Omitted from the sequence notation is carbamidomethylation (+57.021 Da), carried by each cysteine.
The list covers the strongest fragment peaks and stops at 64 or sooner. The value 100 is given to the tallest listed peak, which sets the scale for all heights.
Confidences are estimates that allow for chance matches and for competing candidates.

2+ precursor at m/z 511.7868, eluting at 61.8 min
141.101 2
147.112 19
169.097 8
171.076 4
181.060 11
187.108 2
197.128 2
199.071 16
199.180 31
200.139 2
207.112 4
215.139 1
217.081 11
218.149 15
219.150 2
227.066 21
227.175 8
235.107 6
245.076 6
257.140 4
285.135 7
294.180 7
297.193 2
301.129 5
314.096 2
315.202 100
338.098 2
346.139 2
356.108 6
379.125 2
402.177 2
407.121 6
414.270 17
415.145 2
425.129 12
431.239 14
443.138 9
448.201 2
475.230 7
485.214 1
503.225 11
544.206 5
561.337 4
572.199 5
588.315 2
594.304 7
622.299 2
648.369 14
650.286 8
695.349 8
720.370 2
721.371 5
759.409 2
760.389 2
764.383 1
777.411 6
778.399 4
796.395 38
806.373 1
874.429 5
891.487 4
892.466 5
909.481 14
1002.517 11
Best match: ILTTYHFK
Chance of being right: 0.99
Modified residues: none; Elemental formula: C50H75N11O12; Monoisotopic mass: 1021.5597 Da; Backbone bonds with an ion: 7 of 7; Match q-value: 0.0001; Measured neutral mass: 1021.559 Da
Assignments:
m/z 147.112: y1+
m/z 199.180: a2+
m/z 227.175: b2+
m/z 294.180: y2+
m/z 402.177: internal TYH
m/z 431.239: y3+
m/z 503.225: internal TTYH
m/z 594.304: y4+
m/z 695.349: y5+
m/z 796.395: y6+
m/z 909.481: y7+
Likely also present: EDESFVPAK, charge 2, m/z 511.25; its peaks: y2+ 218.149, b2+ 245.076, y3+ 315.202, y4+ 414.270, y5+ 561.337, y6+ 648.369, y7+ 777.411

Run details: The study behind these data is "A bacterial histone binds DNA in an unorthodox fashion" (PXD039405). Sample details: organism: Bdellovibrio bacteriovorus; material: cells; extract: whole cell extract; method: Q Exactive, HCD, 120 min gradient. Protease: trypsin. MS2 fragmentation method: HCD.